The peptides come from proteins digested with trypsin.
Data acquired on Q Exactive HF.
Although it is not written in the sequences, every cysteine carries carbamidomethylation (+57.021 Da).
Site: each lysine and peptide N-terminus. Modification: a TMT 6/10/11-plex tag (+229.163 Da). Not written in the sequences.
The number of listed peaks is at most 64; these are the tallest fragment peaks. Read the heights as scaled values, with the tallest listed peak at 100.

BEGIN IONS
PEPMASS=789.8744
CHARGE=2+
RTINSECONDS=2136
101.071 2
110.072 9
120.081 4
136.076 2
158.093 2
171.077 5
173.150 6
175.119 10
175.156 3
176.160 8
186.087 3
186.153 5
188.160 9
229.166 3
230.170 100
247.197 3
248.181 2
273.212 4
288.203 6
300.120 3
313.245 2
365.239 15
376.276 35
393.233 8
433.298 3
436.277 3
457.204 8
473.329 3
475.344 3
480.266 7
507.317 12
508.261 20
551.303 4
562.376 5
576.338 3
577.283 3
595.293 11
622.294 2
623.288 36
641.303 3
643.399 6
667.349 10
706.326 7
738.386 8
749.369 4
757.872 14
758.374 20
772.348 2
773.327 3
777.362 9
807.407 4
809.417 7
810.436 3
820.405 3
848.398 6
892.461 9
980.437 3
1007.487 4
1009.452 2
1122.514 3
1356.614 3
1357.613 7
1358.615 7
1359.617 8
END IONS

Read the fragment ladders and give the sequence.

The precursor has m/z 789.8744 and charge 2+, which gives a neutral mass of 1577.734 Da.

y-ion ladder, read starting at the C-terminus, from H2O plus a proton (19.018):
y1 376.276: +357.258 = K(+229.16)
y2 507.317: +131.041 = M
y3 667.349: +160.032 = C(+57.02)
y4 738.386: +71.037 = A
y5 809.417: +71.031 = A
Mass difference, last y ion to MH+: 769.32 = an open gap

The b series goes from the N-terminus, and its starting value is a proton (1.007):
b1 393.233: +392.226 = Y with the terminal +229.16
b2 508.261: +115.028 = D
b3 623.288: +115.027 = D

The complement of y 809.417 lies 147.04 from b 623.288: M(+15.99)

This spectrum was matched to YDDM[Oxidation]AACMK, which has a computed mass of 1577.729 Da.

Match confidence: very high
Peaks accounted for: 136.076: immonium Y; 230.170: whole tag; 365.239: a1; 376.276: y1; 393.233: b1; 480.266: a2; 507.317: y2; 508.261: b2; 595.293: a3; 623.288: b3; 667.349: y3; 706.326: b4-CH4SO; 738.386: y4; 757.872: precursor-CH4SO++; 758.374: precursor-CH4SO++ isotope; 777.362: b5-CH4SO; 809.417: y5; 848.398: b6-CH4SO; 892.461: y6-CH4SO; 1007.487: y7-CH4SO; 1122.514: y8-CH4SO